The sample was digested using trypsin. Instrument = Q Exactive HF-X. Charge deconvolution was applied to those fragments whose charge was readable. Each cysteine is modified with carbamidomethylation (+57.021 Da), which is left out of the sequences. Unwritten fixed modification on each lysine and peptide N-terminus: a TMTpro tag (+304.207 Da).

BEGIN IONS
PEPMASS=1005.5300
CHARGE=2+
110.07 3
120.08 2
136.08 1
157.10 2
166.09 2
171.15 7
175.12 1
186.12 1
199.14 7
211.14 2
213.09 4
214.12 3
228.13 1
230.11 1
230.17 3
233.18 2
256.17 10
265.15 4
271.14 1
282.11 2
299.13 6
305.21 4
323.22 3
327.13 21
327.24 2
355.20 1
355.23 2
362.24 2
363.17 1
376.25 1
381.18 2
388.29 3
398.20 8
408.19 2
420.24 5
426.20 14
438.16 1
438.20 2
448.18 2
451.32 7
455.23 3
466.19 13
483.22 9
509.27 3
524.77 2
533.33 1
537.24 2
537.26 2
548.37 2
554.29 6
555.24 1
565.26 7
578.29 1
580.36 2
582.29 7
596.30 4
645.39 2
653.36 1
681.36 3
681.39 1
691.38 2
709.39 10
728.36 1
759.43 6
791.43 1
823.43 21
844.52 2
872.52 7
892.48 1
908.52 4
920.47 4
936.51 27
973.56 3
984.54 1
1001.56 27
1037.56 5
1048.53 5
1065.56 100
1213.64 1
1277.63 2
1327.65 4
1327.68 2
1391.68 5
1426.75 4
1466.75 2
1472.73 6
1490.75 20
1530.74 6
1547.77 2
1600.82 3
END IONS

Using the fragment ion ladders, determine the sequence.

The precursor at m/z 1005.5300, charge 2+, has a neutral mass of 2009.045 Da.

b series, N-terminal residue first, counted from a proton (1.007):
b1 362.24: +361.23 = G with the terminal +304.21
b2 509.27: +147.03 = M(+15.99)
b3 596.30: +87.03 = S
b4 709.39: +113.09 = L/I
b5 823.43: +114.04 = N
b6 936.51: +113.08 = L/I
b7 1065.56: +129.05 = E
b9 1277.63: +212.07 = a gap that may be D + P (this step gives no order)
b10 1391.68: +114.05 = N
b11 1490.75: +99.07 = V
b12 1547.77: +57.02 = G
Final b -> MH+ less water: 444.27 = a gap of unknown composition

These steps get as far as GM(ox)SLNLE{212.07}NVG{444.27}, leaving the gaps open. L = Leu or Ile.

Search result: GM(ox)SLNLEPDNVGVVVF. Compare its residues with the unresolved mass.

212.07: PD, 212.080 by calculation
444.27: VVVF, 444.274 by calculation
The whole peptide comes to 2009.046 Da, against 2009.045 measured.

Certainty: 99%
Ion assignments: b(7) = 1065.56, b(7)-CH4SO = 1001.56, b(6) = 936.51, b(5) = 823.43, int. PDN = 327.13, b(11) = 1490.75, int. PDNV = 426.20, b(4) = 709.39, int. VGV = 256.17, int. PDNVG = 483.22, int. VV-CO = 171.15, int. VV = 199.14, int. PDNVGV = 582.29, b(6)-CH4SO = 872.52, b(11)-H2O = 1472.73, b(12)-NH3 = 1530.74, b(5)-CH4SO = 759.43, b(7)-NH3 = 1048.53, a(7) = 1037.56, b(10) = 1391.68, int. PD = 213.09, b(3) = 596.30, y(2) = 265.15, whole tag = 305.21, b(11)-CH4SO = 1426.75, a(6) = 908.52, b(2) = 509.27, int. NV = 214.12, b(12) = 1547.77, int. VGVV = 355.23, b(4)-CH4SO = 645.39, b(4)-H2O = 691.38, Imm-F = 120.08, b(1) = 362.24, int. VG = 157.10, b(9) = 1277.63, b(10)-CH4SO = 1327.68, y(1) = 166.09, int. NV-CO = 186.12, int. NVG = 271.14, a(4) = 681.39, int. LN = 228.13, b(9)-CH4SO = 1213.64, b(3)-H2O = 578.29